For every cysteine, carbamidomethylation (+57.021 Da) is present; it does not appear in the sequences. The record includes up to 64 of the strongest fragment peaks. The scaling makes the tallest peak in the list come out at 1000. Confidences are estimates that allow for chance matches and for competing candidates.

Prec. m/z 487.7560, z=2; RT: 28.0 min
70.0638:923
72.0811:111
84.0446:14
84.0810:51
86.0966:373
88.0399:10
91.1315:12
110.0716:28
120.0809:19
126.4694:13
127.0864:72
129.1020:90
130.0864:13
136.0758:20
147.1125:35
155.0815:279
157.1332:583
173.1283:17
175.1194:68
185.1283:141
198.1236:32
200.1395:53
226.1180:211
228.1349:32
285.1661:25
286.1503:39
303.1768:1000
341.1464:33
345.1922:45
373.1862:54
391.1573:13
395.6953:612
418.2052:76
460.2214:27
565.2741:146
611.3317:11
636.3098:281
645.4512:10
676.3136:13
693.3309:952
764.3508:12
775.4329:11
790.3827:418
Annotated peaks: 175.1194: y1 +R, 303.1768: y2 +Q, 418.2052: y3 +D, 565.2741: y4 +F, 636.3098: y5 +A, 693.3309: y6 +G, 790.3827: y7 +P, 395.6953: y7^2, 185.1283: b2 +AI, 285.1661: y2-H2O, 286.1503: y2-NH3, 157.1332: a2, 127.0864: internal PG-CO, 155.0815: internal PG, 226.1180: internal PGA, 373.1862: internal PGAF, 70.0638: immonium P, 84.0446: immonium Q-NH3, 86.0966: immonium L/I, 88.0399: immonium D, 120.0809: immonium F
Ranked matches:
  AIPGAFDQR (confidence 0.99)
Modifications: none; Precursor mass error: -0.7 ppm; Cleavages seen: 7 of 8; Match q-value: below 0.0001; Organism: Sordaria macrospora; Order not shown by the fragments: A1-I2

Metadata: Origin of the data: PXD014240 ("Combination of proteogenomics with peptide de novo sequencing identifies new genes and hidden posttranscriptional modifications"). Organism(s): Sordaria macrospora. The sample: strain: R19027 (wild type); genotype: wild type; genome: PRJNA391581; material: mycelium; time: 7 days; medium: BMM liquid medium; method: trypsin digestion, pH 8. Proteins were subjected to digestion with trypsin.